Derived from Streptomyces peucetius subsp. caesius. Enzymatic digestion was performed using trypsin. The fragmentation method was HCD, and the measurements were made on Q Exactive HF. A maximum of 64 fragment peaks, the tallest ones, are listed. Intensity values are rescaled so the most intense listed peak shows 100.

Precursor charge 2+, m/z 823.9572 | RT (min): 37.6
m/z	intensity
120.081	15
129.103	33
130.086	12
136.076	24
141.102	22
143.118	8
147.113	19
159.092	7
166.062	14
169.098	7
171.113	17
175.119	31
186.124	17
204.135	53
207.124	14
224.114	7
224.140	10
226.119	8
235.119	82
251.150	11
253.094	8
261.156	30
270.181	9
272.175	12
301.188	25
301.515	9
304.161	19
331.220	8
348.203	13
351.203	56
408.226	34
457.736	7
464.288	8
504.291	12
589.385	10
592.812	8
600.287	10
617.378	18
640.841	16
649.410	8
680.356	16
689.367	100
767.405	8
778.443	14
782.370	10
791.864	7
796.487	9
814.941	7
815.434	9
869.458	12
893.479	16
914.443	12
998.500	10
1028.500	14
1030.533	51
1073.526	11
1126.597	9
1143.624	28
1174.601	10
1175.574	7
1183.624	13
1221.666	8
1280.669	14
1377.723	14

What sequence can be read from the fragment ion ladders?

A precursor at m/z 823.9572 with charge 2+ means a neutral mass of 1645.900 Da.

Beginning at water plus a proton (19.018), read the y ions from the C-terminus:
y1 147.113: +128.095 = K
y2 204.135: +57.022 = G
y3 351.203: +147.068 = F
y4 464.288: +113.085 = L/I
y5 649.410: +185.122 = K(+57.02)
y6 778.443: +129.033 = E
y7 893.479: +115.036 = D
y8 1030.533: +137.054 = H
y9 1143.624: +113.091 = L/I
y10 1280.669: +137.045 = H
y11 1377.723: +97.054 = P
The gap from the last y ion to the whole peptide (MH+) is 269.18, which corresponds to a gap that may be L/I + R (this step gives no order)

b ions, from the N-terminus, starting at a proton (1.007):
b2 171.113: +170.106 = a gap that may be A + V, or G + L/I (this step gives no order)
b3 270.181: +99.068 = V
b5 504.291: +234.110 = a gap that may be A + Y, or F + S, or H + P (this step gives no order)
b6 617.378: +113.087 = L/I
b8 869.458: +252.080 = a gap that may be D + H (this step gives no order)
b9 998.500: +129.042 = E
b10 1183.624: +185.124 = K(+57.02)

So far the sequence reads {170.106}VPHLHDEK[Carbamidomethyl]LFGK, with masses in place of the unread parts. Each L may be isoleucine.

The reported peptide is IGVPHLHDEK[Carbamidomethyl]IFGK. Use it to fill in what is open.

Gap 170.106 -> IG (170.106)
The whole peptide comes to 1645.894 Da, against 1645.900 measured.

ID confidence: strong, 90%
Explained peaks:
  120.08 F immonium
  129.10 y1-H2O
  130.09 y1-NH3
  143.12 a2
  147.11 y1
  171.11 b2
  186.12 y2-H2O
  204.14 y2
  207.12 internal PH-CO
  235.12 internal PH
  251.15 internal HL
  253.09 internal HD
  270.18 b3
  348.20 internal PHL
  351.20 y3
  464.29 y4
  504.29 b5
  589.39 a6
  600.29 internal PHLHD
  617.38 b6
  640.84 y10^2
  649.41 y5
  680.36 y11-H2O^2
  689.37 y11^2
  767.41 y13^2
  778.44 y6
  814.94 parent-H2O^2
  815.43 parent-NH3^2
  869.46 b8
  893.48 y7
  998.50 b9
  1030.53 y8
  1126.60 y9-NH3
  1143.62 y9
  1183.62 b10
  1280.67 y10
  1377.72 y11